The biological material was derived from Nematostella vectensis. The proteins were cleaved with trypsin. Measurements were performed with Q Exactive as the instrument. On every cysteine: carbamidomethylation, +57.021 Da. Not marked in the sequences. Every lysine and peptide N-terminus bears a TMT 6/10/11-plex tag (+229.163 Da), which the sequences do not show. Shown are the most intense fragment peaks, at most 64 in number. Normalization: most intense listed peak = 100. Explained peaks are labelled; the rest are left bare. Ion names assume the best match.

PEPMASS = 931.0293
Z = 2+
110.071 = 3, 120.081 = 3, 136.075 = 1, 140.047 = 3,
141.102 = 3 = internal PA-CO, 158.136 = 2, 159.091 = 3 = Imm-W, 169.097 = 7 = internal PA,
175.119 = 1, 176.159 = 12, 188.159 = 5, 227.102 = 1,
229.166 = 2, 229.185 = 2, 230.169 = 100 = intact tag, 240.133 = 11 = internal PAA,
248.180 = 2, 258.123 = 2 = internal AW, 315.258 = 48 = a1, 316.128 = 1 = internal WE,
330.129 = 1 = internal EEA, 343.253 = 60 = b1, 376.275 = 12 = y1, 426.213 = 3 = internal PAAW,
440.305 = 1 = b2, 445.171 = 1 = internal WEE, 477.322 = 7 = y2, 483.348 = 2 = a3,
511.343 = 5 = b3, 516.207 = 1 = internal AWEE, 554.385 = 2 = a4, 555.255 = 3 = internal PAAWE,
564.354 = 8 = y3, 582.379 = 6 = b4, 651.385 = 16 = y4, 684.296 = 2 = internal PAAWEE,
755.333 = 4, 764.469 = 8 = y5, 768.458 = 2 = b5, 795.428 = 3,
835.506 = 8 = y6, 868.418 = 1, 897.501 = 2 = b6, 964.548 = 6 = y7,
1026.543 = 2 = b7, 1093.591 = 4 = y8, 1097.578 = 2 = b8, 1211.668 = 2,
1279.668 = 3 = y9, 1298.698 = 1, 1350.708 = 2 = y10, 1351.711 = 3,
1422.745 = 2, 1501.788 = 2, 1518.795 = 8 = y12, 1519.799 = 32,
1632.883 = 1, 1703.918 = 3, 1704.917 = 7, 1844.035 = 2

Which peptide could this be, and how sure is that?
* IPAAWEEALSSTK | very strong

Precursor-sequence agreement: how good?
The m/z should be 931.0272 in theory, so the error is +2.2 ppm.

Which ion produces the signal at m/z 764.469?
The peak at m/z 764.469 is y5: the last 5 residues (LSSTK), charge 1+.

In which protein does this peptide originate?
Beta-hexosaminidase (NEMVEDRAFT_v1g248668, A7T3N0), residues 341 to 353.